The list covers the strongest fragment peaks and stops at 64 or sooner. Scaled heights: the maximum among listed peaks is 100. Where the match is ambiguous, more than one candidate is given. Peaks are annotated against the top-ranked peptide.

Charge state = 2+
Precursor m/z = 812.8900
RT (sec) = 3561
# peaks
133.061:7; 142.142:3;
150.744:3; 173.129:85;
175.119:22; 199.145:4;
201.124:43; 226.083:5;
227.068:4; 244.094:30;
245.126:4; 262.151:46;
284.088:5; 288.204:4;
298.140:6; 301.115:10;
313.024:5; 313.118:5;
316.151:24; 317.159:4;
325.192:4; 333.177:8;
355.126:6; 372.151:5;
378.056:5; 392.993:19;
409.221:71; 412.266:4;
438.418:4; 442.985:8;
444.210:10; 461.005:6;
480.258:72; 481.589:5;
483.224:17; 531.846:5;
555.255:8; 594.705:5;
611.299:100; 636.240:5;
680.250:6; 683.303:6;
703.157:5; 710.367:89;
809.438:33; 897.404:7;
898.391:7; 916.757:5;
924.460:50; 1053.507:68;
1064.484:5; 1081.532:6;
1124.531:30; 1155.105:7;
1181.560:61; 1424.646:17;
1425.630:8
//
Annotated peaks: y1 +R (175.119), y2 +S (262.151), y3 +F (409.221), y4 +A (480.258), y5 +M (611.299), y6 +V (710.367), y7 +V (809.438), y8 +D (924.460), y9 +E (1053.507), y11 +GA (1181.560), y13 +DQ (1424.646), b2 +SI (201.124), b3 +D (316.151), b4 +Q (444.210), y2-NH3 (245.126), b3-H2O (298.140), b5-H2O (483.224), b7-H2O (683.303), b9-H2O (897.404), a2 (173.129), int VV (199.145), int DQ (244.094), int DQG (301.115), int DQGA (372.151)
Best match: SIDQGAEDVVMAFSR (secure)
Molecular formula: C68H109N19O25S; Theoretical neutral mass: 1623.7563 Da; Precursor error: +5.6 ppm; Bond coverage: 12 of 14; Protein match: Beta-catenin-interacting protein 1 (CTNNBIP1, Q9NSA3); Protein positions: 59-73; Order not shown by the fragments: S1-I2, G5-A6

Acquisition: The sample originates from Homo sapiens. These are HCD spectra.